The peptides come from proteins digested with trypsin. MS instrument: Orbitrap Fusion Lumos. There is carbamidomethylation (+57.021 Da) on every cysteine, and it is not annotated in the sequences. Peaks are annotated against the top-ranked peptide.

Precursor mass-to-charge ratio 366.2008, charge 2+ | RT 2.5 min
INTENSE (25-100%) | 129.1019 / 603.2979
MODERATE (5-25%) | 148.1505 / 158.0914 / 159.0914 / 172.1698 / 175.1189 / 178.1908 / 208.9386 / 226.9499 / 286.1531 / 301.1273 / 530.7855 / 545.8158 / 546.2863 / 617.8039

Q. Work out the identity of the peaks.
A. 175.1189 [y1]; 546.2863 [y5]; 603.2979 [y6]; 158.0914 [y1-NH3]; 286.1531 [y3-NH3]; 301.1273 [internal-GGW]; 159.0914 [imm W]

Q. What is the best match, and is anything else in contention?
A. KGGWAGR, probability 98%

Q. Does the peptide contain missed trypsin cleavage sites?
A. Yes, 1; the enzyme did not cut after K1.

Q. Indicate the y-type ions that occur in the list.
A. y1, y5 and y6.

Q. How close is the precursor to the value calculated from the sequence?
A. Calculated m/z: 366.2010; error: -0.6 ppm.

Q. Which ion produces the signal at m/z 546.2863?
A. What appears at m/z 546.2863 is y5, namely the last 5 residues (GWAGR), charge 1+.